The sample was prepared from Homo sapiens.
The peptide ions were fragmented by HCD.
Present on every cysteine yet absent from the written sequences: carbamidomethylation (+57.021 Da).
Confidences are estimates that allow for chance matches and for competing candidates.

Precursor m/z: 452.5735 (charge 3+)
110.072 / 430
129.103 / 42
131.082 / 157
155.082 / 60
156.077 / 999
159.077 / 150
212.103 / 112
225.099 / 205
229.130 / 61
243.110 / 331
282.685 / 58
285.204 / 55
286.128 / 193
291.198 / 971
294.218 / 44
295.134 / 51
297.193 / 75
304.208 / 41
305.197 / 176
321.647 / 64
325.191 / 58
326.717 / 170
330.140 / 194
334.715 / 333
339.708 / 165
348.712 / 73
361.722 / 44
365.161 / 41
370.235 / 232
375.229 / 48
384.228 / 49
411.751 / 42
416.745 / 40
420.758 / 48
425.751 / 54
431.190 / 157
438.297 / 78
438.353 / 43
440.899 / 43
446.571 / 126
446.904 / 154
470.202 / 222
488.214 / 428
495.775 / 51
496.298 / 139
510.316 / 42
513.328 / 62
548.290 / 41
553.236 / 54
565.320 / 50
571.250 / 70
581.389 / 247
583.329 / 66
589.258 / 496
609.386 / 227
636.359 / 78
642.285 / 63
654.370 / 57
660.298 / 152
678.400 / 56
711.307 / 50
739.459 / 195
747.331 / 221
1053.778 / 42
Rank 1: RKPGGLSATGTSSH
Confidence in the match: 0.99
Molecular formula: C55H94N20O20; Taxon: Homo sapiens; Neutral mass: 1354.699 Da; Order taken from the database: R1-K2, P3-G5
Annotated peaks: 156.077 (y1); 243.110 (y2); 330.140 (y3); 431.190 (y4); 488.214 (y5); 589.258 (y6); 295.134 (y6^2); 660.298 (y7); 747.331 (y8); 285.204 (b2); 496.298 (b5); 609.386 (b6); 305.197 (b6^2); 348.712 (b7^2); 384.228 (b8^2); 225.099 (y2-H2O); 470.202 (y5-H2O); 571.250 (y6-H2O); 286.128 (y6-H2O^2); 642.285 (y7-H2O); 321.647 (y7-H2O^2); 365.161 (y8-H2O^2); 678.400 (b7-H2O); 339.708 (b7-H2O^2); 375.229 (b8-H2O^2); 425.751 (b9-H2O^2); 581.389 (a6); 446.571 (parent-H2O^3); 446.904 (parent-NH3^3); 131.082 (int SA-CO); 155.082 (int PG); 159.077 (int SA); 212.103 (int PGG); 325.191 (int PGGL); 110.072 (immonium H)